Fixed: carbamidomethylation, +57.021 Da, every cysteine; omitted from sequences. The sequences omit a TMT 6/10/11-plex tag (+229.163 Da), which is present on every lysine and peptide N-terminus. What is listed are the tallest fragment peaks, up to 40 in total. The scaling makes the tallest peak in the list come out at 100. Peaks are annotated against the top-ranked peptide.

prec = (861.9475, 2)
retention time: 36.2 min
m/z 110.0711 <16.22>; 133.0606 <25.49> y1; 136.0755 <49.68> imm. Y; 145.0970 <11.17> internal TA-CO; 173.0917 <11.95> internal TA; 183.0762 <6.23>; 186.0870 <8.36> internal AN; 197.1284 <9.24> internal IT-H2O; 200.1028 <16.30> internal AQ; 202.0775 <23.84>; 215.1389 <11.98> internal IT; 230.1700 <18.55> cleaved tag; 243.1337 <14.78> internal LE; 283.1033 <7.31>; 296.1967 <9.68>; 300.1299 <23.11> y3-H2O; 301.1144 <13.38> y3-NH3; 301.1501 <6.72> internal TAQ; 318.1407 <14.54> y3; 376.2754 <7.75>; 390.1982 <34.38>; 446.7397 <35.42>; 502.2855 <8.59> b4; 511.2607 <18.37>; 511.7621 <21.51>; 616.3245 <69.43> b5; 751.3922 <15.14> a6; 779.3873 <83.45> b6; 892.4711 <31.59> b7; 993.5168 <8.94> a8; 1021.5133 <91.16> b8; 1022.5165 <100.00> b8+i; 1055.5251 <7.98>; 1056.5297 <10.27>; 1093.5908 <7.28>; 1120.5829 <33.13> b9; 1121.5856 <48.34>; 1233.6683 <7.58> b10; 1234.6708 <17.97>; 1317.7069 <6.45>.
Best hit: GGSANYLEVITAQGN, 99%
Modifications: only the fixed ones | Chemical formula: C71[13C]4H120N19[15N]O26 | Calculated mass: 1721.8787 Da | Error: +1.0 ppm | Bond coverage: 9 of 14 | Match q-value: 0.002 | Neutral mass: 1721.880 Da

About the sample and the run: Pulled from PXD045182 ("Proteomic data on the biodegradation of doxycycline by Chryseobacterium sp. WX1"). This sample is of Chryseobacterium sp. P567 origin. Sample conditions: strain: WX1; material: cells; time: 24 h; medium: doxycycline degradation medium. Proteins were subjected to digestion with trypsin. Tandem mass spectra were obtained on Orbitrap Exploris 480 by means of HCD fragmentation.